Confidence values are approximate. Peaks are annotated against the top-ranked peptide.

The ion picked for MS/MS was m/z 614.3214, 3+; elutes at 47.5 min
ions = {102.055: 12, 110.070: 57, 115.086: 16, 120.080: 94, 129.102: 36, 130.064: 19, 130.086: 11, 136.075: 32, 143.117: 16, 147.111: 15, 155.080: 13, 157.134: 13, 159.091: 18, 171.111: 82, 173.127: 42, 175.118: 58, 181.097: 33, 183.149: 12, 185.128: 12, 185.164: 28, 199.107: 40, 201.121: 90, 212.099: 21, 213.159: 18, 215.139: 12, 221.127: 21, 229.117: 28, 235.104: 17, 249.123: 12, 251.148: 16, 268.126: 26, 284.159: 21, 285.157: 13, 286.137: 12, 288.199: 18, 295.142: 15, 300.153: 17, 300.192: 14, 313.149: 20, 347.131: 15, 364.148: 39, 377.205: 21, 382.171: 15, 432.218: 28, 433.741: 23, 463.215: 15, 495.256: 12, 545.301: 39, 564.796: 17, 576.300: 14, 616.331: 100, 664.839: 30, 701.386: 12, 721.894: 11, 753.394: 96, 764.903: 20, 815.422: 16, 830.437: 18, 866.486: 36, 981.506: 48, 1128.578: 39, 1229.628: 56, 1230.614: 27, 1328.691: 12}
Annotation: 616.331 [y5]; 753.394 [y6]; 120.080 [imm. F]; 201.121 [internal-SL]; 171.111 [internal-PT-CO]; 175.118 [y1]; 110.070 [imm. H]; 1229.628 [y10]; 981.506 [y8]; 173.127 [internal-SL-CO]; 199.107 [internal-PT]; 545.301 [y4]; 364.148 [internal-TFD]; 1128.578 [y9]; 866.486 [y7]; 181.097 [internal-PT-H2O]; 664.839 [y11²⁺]; 185.164 [internal-LV-CO]; 432.218 [y3]; 229.117 [internal-DI]; 268.126 [internal-PTS-H2O]; 433.741 [y7²⁺]; 212.099 [b3]; 377.205 [y6²⁺]; 221.127 [internal-TF-CO]; 313.149 [b4]; 764.903 [y13²⁺]; 213.159 [internal-LV]; 564.796 [y9²⁺]; 251.148 [internal-IH]; 815.422 [y14²⁺]; 295.142 [b4-H2O]; 382.171 [b5-H2O]; 463.215 [internal-VTFD]; 300.192 [internal-SLV]; 155.080 [internal-GP]; 157.134 [internal-AL-CO]; 285.157 [a4]; 495.256 [b6-H2O]; 102.055 [imm. E]; 286.137 [internal-PTS]; 1328.691 [y11]; 249.123 [internal-TF]; 185.128 [internal-AL]
Leading candidate: GGPTSLVTFDIHALQER
Posterior probability: 0.99
Mods: none; Calculated monoisotopic mass: 1839.9479 Da; Precursor mass error: -3.0 ppm; Matched intensity: 80%; Backbone bonds with an ion: 12 of 16; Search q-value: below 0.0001; Measured neutral mass: 1839.942 Da

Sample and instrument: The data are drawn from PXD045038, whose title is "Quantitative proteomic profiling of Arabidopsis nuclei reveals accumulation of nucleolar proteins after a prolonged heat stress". Sample source (organism): Arabidopsis thaliana. The digestion used trypsin. Spectrometer: Q Exactive Plus.